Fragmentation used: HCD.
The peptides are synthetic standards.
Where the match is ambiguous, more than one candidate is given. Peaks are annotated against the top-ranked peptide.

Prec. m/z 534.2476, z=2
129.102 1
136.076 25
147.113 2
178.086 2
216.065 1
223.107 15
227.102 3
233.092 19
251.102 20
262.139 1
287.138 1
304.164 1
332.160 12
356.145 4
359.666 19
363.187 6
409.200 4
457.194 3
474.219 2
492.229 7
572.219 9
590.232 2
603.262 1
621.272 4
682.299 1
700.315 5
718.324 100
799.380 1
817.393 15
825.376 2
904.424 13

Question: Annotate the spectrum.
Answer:
y6 718.324
immonium Y 136.076
b2 251.102
y6^2+ 359.666
b2-H2O 233.092
a2 223.107
y7 817.393
y8 904.424
b3-H2O 332.160
internal-PEETD 572.219
y4 492.229
y3 363.187
y6-H2O 700.315
y5 621.272
internal-PEE 356.145
y7^2+ 409.200
internal-PEET 457.194
internal-PE 227.102
y4-H2O 474.219
y1 147.113
y2 262.139
y5-H2O 603.262
y7-H2O 799.380
y1-H2O 129.102

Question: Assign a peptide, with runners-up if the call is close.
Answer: {"YSVPEETDK": 0.99}

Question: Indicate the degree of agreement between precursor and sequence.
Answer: The calculated m/z equals 534.2482; accordingly, the error equals -1.1 ppm.